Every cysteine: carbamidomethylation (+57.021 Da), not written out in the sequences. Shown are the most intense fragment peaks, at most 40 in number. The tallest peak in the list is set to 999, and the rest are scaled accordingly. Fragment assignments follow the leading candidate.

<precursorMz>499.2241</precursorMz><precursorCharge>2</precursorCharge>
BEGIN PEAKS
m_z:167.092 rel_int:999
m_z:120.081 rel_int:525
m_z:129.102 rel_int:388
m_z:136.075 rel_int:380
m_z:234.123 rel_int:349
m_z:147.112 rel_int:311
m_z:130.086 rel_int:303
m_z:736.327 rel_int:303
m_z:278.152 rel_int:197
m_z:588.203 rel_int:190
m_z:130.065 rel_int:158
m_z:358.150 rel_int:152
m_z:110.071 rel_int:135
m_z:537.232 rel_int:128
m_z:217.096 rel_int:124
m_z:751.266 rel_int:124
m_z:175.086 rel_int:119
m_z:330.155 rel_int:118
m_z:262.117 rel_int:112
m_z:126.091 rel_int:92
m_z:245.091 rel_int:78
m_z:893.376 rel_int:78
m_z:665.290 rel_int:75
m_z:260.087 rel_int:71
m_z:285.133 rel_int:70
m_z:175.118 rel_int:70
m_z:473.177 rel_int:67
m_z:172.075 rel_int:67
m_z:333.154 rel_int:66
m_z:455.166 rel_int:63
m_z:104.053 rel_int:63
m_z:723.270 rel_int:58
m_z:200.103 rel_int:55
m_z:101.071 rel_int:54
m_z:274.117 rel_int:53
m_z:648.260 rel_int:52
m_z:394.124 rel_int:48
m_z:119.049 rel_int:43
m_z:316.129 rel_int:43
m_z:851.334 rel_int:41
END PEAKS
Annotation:
101.071 imm(Q)
104.053 imm(M)
120.081 imm(F)
129.102 y1-H2O
130.086 y1-NH3
147.112 y1
200.103 int(AQ)
234.123 a2
245.091 b2-NH3
260.087 int(SGD)
262.117 b2
278.152 y2
316.129 b3-NH3
333.154 b3
537.232 y5
648.260 y6-NH3
665.290 y6
736.327 y7
851.334 b8
What it could be:
#1 NFAQSGDMK: near certain, 99%
PTMs: none; Theoretical neutral mass: 996.4335 Da; Error: +0.2 ppm; Matched intensity: 50%; Cleavages seen: 5 of 8

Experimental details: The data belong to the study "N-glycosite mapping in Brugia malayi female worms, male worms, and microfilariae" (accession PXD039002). Origin (species): Brugia malayi. Conditions of this sample: material: microfilariae; time: microfilariae; treatment: PNGase F deglycosylation in 18O water; extract: total tryptic peptides (no enrichment). Enzyme used for proteolysis: trypsin. Instrument and fragmentation method: Q Exactive, HCD.